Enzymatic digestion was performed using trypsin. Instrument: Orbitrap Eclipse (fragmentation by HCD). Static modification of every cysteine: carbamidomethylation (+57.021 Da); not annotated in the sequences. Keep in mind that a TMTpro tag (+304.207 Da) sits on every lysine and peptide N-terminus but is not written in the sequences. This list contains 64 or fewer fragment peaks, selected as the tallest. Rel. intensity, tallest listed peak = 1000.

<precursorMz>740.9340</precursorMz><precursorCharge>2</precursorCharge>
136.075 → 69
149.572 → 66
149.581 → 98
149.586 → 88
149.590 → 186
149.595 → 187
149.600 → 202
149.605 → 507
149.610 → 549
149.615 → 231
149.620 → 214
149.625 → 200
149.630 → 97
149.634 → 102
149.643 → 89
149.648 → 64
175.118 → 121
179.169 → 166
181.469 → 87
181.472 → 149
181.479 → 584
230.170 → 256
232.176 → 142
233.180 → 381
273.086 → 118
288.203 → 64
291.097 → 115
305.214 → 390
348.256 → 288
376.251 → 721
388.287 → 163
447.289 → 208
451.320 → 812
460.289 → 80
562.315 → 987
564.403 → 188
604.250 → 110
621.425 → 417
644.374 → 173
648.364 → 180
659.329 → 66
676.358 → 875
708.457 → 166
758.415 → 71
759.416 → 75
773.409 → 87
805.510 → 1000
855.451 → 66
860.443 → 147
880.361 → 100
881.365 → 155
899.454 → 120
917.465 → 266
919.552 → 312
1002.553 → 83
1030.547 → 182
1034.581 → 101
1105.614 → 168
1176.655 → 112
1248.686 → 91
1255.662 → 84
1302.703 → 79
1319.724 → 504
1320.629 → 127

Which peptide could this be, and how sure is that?
1) AADNPSGLK | 99%

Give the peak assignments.
m/z 305.214: cleaved tag
m/z 348.256: a1
m/z 376.251: b1
m/z 447.289: b2
m/z 451.320: y1
m/z 562.315: b3
m/z 564.403: y2
m/z 621.425: y3
m/z 648.364: a4
m/z 659.329: b4-NH3
m/z 676.358: b4
m/z 708.457: y4
m/z 773.409: b5
m/z 805.510: y5
m/z 860.443: b6
m/z 899.454: b7-H2O
m/z 917.465: b7
m/z 919.552: y6
m/z 1002.553: a8
m/z 1030.547: b8
m/z 1034.581: y7
m/z 1105.614: y8

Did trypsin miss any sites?
None present.

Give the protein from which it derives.
Sperm-associated antigen 1 (Spag1, Q80ZX8, Mus musculus), residues 426 to 434.

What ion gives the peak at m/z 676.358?
The signal at m/z 676.358 corresponds to b4, namely the first 4 residues (AADN), charge 1+.